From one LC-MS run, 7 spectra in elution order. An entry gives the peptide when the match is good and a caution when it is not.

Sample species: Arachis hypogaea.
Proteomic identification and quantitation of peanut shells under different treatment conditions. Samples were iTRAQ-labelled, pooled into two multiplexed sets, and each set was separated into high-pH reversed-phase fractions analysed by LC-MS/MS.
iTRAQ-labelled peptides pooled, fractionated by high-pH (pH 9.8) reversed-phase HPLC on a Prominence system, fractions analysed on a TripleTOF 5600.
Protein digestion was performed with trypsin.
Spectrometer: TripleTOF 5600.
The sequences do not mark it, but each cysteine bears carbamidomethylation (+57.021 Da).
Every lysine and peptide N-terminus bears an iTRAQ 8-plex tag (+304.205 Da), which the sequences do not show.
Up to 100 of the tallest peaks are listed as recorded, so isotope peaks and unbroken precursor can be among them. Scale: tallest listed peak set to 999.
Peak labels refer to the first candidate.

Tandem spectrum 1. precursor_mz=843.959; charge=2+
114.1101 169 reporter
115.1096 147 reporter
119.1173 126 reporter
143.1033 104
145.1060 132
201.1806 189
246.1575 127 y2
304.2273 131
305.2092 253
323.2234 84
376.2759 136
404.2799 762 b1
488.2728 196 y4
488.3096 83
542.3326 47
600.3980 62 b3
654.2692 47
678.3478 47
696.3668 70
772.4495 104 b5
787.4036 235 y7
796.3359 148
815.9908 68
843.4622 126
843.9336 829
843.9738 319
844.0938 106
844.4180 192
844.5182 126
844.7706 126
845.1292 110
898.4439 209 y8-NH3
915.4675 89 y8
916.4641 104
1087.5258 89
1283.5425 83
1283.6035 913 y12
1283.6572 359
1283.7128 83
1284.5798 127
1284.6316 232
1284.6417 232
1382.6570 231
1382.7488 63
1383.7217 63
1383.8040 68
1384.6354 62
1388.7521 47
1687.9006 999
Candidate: VPVGDQPSDIEAR
Confidence: probable, 90%
Matched intensity: 33%
Backbone bonds with an ion: 6 of 12
Precursor neutral mass: 1685.903 Da
Order not shown by the fragments: P2-V3, G4-D5, P7-D9, I10-E11, A12-R13

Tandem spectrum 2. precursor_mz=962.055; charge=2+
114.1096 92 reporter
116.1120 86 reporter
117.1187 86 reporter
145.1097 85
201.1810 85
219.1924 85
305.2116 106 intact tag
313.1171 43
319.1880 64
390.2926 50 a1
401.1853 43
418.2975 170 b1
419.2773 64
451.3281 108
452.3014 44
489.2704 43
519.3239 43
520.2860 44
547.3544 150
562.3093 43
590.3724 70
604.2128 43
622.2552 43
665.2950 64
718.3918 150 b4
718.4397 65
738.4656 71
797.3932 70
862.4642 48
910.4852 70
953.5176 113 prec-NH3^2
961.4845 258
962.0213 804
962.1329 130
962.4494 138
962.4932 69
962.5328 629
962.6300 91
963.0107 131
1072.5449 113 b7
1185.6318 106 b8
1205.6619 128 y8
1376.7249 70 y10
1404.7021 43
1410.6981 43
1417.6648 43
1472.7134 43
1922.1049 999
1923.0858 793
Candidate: IEGNPEQIESAK
Confidence: probable, 90%
Matched intensity: 18%
Backbone bonds with an ion: 5 of 11
Precursor neutral mass: 1922.095 Da
Order not shown by the fragments: G3-N4, P5-Q7, E9-K12

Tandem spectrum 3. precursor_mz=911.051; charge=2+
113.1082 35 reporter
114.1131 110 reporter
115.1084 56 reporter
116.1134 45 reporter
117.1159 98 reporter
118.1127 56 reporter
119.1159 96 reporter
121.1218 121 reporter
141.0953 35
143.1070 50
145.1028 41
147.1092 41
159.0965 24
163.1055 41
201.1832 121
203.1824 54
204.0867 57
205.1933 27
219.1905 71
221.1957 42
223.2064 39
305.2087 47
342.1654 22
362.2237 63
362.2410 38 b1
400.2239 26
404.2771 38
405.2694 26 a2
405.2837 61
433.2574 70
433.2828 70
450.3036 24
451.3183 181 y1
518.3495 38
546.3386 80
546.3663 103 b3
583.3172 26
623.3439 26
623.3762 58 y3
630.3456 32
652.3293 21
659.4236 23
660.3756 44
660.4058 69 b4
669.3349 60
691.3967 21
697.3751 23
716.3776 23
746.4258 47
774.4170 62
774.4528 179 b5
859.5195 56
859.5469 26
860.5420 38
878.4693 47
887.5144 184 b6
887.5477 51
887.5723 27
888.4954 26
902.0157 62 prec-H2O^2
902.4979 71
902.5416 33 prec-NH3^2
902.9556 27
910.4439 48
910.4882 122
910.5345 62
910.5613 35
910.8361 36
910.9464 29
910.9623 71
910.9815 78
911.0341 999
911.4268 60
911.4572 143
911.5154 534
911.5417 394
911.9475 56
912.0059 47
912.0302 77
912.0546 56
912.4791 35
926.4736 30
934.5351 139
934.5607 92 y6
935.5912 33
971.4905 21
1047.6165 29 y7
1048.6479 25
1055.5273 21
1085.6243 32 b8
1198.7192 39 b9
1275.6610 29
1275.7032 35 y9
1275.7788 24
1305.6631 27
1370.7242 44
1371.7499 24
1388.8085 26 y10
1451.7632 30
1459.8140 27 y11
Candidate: GAINNLPTLGDK
Confidence: confident, 99%
Matched intensity: 26%
Backbone bonds with an ion: 9 of 11
Precursor neutral mass: 1820.087 Da
Order not shown by the fragments: P7-T8, G10-D11

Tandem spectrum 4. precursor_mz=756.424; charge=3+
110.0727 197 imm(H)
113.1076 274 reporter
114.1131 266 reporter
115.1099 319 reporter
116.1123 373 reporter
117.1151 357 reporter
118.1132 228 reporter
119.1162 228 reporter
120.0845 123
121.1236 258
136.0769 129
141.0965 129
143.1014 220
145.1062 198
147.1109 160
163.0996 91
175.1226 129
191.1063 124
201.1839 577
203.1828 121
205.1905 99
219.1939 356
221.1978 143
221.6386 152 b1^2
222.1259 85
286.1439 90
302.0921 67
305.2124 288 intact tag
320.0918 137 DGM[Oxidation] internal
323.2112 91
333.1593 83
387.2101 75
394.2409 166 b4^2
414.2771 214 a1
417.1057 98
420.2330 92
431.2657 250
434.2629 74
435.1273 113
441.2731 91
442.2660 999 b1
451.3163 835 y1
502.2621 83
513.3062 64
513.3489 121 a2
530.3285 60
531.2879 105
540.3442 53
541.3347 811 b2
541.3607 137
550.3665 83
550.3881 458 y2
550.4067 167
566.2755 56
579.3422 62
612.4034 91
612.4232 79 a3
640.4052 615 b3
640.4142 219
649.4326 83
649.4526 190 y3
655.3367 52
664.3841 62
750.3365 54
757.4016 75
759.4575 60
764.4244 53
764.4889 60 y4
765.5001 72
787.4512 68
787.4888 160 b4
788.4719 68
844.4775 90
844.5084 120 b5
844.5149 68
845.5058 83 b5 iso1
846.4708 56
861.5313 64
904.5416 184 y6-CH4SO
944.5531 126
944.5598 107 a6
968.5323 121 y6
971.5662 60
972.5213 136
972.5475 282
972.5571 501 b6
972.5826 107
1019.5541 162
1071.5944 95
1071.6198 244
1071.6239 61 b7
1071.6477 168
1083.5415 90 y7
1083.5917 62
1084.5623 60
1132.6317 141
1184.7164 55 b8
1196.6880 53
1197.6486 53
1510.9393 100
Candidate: HVVFGQVIDGM[Oxidation]DVVK
Confidence: possible, 60%
Alternatives: HVVFGQVVEGM[Oxidation]DVVK (unlikely, 35%)
Precursor neutral mass: 2266.250 Da

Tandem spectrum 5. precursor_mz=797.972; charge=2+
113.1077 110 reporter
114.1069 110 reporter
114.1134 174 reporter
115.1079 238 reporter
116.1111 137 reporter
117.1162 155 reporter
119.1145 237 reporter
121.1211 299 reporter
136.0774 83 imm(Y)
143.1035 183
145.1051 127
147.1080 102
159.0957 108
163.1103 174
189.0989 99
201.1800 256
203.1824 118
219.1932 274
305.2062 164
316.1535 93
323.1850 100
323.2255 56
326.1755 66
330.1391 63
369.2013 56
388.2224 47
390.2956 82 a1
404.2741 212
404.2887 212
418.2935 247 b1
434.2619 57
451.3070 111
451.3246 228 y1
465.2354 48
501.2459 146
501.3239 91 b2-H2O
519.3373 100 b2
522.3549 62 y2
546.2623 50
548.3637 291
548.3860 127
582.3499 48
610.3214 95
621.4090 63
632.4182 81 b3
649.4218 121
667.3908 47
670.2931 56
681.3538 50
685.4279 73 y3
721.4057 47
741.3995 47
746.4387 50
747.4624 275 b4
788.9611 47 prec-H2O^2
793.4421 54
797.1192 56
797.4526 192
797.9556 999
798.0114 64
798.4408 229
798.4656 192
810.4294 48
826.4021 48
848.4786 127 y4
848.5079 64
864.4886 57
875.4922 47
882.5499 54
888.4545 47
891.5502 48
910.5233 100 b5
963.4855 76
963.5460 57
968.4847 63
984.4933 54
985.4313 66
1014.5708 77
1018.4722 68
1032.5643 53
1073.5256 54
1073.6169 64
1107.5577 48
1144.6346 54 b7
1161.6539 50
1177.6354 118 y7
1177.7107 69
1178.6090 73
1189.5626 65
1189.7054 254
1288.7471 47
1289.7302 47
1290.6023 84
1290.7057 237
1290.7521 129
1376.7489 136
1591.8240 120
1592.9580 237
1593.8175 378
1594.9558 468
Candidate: LTLDYYAK
Confidence: confident, 98%
Matched intensity: 26%
Backbone bonds with an ion: 7 of 7
Protein: Peroxidase (Ahy_B06g085187, A0A444YTT6)
Protein positions: 24-31
Precursor neutral mass: 1593.929 Da
Order not shown by the fragments: none

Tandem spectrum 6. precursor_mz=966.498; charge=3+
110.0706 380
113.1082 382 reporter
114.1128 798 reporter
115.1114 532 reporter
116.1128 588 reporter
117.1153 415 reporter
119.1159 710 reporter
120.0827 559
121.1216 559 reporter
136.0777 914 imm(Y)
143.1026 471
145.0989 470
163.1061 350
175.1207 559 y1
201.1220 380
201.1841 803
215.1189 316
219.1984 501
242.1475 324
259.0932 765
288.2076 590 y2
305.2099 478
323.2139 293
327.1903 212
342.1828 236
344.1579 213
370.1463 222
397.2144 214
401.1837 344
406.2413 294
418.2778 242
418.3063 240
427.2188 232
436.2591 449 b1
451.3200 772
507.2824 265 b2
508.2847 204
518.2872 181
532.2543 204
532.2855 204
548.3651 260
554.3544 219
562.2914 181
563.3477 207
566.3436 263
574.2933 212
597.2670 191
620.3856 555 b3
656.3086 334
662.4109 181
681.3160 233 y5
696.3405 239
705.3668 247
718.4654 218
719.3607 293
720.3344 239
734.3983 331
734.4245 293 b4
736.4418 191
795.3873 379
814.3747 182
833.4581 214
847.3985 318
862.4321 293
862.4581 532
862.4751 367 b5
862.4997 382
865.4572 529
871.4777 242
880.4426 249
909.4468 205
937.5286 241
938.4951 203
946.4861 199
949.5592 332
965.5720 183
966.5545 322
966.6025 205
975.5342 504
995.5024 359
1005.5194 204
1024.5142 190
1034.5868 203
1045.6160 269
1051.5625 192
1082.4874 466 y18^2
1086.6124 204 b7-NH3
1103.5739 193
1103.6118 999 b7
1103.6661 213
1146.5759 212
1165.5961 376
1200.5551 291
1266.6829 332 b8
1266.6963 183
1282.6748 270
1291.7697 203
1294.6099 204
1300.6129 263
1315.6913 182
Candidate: MALNQLQYMSLSMSSINYDDIR
Confidence: probable, 90%
Matched intensity: 30%
Backbone bonds with an ion: 10 of 21
Precursor neutral mass: 2896.472 Da
Order not shown by the fragments: L6-Q7, M9-N17, Y18-D20

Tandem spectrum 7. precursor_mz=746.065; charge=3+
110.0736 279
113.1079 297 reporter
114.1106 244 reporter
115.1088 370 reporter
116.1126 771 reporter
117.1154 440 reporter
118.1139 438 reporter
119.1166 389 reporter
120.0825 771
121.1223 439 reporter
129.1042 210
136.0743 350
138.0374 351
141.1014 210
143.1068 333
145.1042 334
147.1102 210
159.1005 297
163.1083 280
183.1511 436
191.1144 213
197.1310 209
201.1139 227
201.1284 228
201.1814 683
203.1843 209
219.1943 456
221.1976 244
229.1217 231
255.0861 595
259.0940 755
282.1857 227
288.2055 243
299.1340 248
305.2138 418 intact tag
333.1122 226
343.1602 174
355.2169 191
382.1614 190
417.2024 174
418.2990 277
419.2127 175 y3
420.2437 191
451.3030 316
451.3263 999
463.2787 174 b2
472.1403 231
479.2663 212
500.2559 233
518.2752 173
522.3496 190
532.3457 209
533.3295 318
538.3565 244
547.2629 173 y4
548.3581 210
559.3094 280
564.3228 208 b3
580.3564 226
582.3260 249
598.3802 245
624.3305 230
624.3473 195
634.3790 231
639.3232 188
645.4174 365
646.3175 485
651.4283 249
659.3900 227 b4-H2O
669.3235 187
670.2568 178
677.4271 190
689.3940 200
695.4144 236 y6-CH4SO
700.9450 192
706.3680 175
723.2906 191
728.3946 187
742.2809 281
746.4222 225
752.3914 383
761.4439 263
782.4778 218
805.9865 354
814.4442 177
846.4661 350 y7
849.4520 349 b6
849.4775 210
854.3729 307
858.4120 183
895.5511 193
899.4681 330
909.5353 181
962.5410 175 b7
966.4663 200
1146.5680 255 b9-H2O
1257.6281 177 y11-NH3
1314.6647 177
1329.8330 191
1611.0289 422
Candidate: ASTLDGIDSLLSIVQM[Oxidation]PR
Confidence: probable, 90%
Matched intensity: 22%
Backbone bonds with an ion: 7 of 17
Precursor neutral mass: 2235.173 Da
Order not shown by the fragments: A1-S2, L4-G6, D8-L11, S12-V14, M16-R18